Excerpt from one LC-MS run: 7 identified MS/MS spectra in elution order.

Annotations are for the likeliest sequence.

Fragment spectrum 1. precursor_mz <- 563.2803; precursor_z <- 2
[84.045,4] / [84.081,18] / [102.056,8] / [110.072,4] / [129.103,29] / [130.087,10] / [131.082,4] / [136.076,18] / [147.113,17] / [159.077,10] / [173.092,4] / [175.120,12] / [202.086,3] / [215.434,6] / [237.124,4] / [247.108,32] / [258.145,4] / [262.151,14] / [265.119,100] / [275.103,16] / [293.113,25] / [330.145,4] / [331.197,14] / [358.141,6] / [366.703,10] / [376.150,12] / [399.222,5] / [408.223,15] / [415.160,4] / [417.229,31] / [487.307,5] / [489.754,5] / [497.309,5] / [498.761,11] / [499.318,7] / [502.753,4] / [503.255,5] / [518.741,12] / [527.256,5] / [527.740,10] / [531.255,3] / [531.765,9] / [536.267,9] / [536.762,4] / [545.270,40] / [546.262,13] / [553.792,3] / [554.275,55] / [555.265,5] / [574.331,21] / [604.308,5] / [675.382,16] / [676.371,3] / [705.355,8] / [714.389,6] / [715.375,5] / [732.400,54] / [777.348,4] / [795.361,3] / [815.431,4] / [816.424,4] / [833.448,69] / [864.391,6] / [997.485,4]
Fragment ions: [(84.045, "imm(E-H2O)"), (84.081, "imm(K-NH3)"), (102.056, "a1"), (129.103, "y1-H2O"), (130.087, "y1-NH3"), (131.082, "int TG-CO"), (136.076, "imm(Y)"), (147.113, "y1"), (159.077, "int TG"), (265.119, "a2"), (275.103, "b2-H2O"), (293.113, "b2"), (331.197, "y3"), (366.703, "y7++"), (376.150, "b3-H2O"), (408.223, "y8-H2O++"), (417.229, "y8++"), (489.754, "y9-H2O++"), (498.761, "y9++"), (554.275, "prec-H2O++"), (574.331, "y5"), (675.382, "y6"), (714.389, "y7-H2O"), (715.375, "y7-NH3"), (732.400, "y7"), (777.348, "b7-H2O"), (795.361, "b7"), (815.431, "y8-H2O"), (816.424, "y8-NH3"), (833.448, "y8")]
Match: EYTGTSRPSK (99%)

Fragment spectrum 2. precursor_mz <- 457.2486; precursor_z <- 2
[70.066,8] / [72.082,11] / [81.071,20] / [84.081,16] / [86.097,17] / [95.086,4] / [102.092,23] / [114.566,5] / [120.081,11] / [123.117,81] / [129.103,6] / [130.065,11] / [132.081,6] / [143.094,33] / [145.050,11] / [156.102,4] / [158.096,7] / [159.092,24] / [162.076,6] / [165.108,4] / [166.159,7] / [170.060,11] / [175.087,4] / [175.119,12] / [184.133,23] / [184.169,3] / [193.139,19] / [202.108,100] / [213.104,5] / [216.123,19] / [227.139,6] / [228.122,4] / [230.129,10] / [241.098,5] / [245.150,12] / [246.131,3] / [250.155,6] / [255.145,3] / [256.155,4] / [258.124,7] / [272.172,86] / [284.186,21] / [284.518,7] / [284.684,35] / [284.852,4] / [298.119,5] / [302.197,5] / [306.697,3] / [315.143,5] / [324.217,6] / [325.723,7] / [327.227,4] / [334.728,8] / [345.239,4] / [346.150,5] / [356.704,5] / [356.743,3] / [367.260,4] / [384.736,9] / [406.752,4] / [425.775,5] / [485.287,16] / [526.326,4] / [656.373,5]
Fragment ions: [(70.066, "imm(P)"), (72.082, "imm(V)"), (86.097, "imm(L/I)"), (159.092, "imm(W)"), (175.119, "y1"), (230.129, "a2"), (255.145, "y2-NH3"), (258.124, "b2"), (272.172, "y2"), (315.143, "b3"), (656.373, "y6")]
Match: WAGVLDPR (95%)

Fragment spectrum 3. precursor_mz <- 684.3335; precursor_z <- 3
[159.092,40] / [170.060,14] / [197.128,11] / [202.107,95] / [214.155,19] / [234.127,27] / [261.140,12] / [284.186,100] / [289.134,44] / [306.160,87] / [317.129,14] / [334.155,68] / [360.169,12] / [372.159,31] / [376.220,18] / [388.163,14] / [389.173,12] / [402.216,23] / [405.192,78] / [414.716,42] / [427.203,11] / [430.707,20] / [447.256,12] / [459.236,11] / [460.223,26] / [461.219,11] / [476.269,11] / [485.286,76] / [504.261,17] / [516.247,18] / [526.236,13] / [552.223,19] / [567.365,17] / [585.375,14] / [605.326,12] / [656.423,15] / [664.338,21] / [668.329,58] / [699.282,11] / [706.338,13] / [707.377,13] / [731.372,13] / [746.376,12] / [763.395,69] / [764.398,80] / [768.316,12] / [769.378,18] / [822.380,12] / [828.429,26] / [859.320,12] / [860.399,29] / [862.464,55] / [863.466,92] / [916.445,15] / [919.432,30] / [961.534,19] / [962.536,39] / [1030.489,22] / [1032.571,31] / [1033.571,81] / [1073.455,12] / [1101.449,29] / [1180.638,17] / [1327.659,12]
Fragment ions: [(214.155, "a2"), (289.134, "y2-NH3"), (306.160, "y2"), (372.159, "b3-NH3"), (460.223, "b4"), (664.338, "y11++"), (668.329, "y5"), (769.378, "y6"), (916.445, "y7"), (1030.489, "y8"), (1327.659, "y11")]
Match: QIM[Oxidation]ATYPSLNFTPHQMR (90%)

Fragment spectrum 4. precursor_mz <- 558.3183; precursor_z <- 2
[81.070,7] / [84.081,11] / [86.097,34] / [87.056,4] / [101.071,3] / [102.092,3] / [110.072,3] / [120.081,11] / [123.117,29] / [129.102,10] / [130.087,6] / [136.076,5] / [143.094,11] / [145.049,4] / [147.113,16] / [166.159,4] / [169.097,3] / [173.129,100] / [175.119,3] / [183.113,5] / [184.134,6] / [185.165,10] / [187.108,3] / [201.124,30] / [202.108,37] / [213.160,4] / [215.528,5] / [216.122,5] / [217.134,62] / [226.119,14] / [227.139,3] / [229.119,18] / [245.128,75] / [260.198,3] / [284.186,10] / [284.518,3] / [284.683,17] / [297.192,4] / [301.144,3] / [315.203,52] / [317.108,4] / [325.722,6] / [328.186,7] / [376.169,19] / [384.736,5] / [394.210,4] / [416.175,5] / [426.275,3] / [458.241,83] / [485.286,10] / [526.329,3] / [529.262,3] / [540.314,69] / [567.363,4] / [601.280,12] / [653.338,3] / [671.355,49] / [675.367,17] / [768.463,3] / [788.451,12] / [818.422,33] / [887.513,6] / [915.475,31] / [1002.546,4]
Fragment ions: [(84.081, "imm(K-NH3)"), (86.097, "imm(L/I)"), (87.056, "imm(N)"), (129.102, "y1-H2O"), (130.087, "y1-NH3"), (147.113, "y1"), (201.124, "a2"), (229.119, "b2"), (260.198, "y2"), (328.186, "b3"), (675.367, "y6"), (788.451, "y7"), (887.513, "y8"), (1002.546, "y9")]
Match: LDVISNDVLK (90%)
Looks chimeric with: SLPFMPQPAK, charge 2, m/z 558.30; its peaks: y3 315.203, y5 540.314, y6 671.355, y7 818.422, y8 915.475

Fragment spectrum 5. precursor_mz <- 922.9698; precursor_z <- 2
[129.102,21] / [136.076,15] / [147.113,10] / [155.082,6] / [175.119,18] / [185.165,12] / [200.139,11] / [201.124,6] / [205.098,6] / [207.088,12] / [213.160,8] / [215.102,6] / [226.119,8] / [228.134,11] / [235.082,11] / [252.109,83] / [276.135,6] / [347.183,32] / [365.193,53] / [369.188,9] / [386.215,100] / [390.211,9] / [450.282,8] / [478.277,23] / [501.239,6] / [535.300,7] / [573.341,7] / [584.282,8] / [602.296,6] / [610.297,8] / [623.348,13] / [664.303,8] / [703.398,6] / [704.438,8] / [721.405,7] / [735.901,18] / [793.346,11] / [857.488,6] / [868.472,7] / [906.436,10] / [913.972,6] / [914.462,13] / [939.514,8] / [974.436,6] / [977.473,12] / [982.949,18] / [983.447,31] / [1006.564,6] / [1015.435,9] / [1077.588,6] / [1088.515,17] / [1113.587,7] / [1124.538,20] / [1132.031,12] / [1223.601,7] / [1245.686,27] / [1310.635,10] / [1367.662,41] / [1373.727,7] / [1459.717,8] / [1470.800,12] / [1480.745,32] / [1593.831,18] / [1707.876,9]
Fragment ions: [(136.076, "imm(Y)"), (175.119, "y1"), (200.139, "int NI-CO"), (228.134, "int NI"), (235.082, "b2-NH3"), (252.109, "b2"), (347.183, "b3-H2O"), (365.193, "b3"), (369.188, "y3-NH3"), (386.215, "y3"), (450.282, "a4"), (478.277, "b4"), (501.239, "y4"), (535.300, "b5"), (664.303, "y5"), (703.398, "b7-H2O"), (721.405, "b7"), (793.346, "y6"), (868.472, "b8"), (906.436, "y7"), (913.972, "prec-H2O++"), (914.462, "prec-NH3++"), (939.514, "b9"), (977.473, "y8"), (1124.538, "y9"), (1223.601, "y10"), (1310.635, "y11"), (1367.662, "y12"), (1459.717, "b13"), (1480.745, "y13"), (1593.831, "y14"), (1707.876, "y15")]
Match: HNIIGSVFAIEYDPNR (99%)

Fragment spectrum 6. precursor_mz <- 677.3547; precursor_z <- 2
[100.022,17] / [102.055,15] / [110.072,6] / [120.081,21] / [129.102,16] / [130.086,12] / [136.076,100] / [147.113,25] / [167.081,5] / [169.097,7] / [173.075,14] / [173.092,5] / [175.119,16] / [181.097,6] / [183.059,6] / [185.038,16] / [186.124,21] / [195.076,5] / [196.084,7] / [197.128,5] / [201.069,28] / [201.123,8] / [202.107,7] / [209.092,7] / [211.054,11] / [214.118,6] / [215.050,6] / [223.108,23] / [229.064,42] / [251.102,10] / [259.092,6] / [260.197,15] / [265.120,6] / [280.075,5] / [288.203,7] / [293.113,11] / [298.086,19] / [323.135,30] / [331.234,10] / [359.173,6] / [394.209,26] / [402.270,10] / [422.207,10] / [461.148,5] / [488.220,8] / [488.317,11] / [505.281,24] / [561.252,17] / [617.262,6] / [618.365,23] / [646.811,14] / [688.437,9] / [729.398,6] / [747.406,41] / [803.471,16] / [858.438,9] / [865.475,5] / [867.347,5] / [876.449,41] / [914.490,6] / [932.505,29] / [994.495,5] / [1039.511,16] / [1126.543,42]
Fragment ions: [(102.055, "imm(E)"), (175.119, "y1"), (181.097, "a2"), (209.092, "b2"), (288.203, "y2"), (323.135, "b3"), (394.209, "a4"), (422.207, "b4"), (488.317, "y4"), (688.437, "y6"), (914.490, "y8-H2O"), (932.505, "y8")]
Match: [Gln->pyro-Glu]-QPNVEDTVSILR (90%)

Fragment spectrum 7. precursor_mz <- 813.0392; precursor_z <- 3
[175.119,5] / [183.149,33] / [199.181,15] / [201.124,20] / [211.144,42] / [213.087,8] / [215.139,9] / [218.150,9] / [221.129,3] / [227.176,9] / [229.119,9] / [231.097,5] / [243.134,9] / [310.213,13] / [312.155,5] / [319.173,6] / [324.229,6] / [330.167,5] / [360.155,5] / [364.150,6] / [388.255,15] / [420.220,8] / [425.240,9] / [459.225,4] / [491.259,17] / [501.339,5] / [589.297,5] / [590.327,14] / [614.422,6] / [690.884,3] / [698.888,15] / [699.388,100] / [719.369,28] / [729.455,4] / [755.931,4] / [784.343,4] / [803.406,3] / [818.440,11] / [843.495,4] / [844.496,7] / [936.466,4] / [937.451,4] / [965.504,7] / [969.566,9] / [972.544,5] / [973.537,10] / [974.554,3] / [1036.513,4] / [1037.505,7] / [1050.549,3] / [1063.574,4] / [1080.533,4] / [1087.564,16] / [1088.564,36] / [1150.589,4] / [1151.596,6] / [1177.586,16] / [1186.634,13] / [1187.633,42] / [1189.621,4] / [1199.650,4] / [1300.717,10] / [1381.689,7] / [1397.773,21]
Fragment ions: [(175.119, "y1"), (201.124, "a2"), (229.119, "b2"), (312.155, "b3-H2O"), (319.173, "y3"), (330.167, "b3"), (360.155, "int PDF"), (364.150, "int TFD"), (420.220, "y4"), (459.225, "b4-H2O"), (491.259, "y5"), (589.297, "y11++"), (590.327, "y6"), (719.369, "y7"), (818.440, "y8"), (965.504, "y9"), (1080.533, "y10"), (1177.586, "y11")]
Match: DITFDYTSTDTPDFVEVATGSR (99%)
Looks chimeric with: LLPLVDENDLIGLAK, charge 2, m/z 811.97; its peaks: y2 218.150, b2 227.176, b3 324.229, y4 388.255, y5 501.339, y6 614.422, y7 729.455, y8 843.495, y10 1087.564, y11 1186.634

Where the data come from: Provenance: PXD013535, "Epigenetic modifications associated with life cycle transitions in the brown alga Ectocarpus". The sample was taken from Ectocarpus siliculosus. Experimental condition: strain: Ec32; material: histones from isolated nuclei; extract: acid-extracted histones, SDS-PAGE gel band, protease digest. Digested with trypsin. Fragmentation was carried out by HCD, with Q Exactive HF-X as the instrument.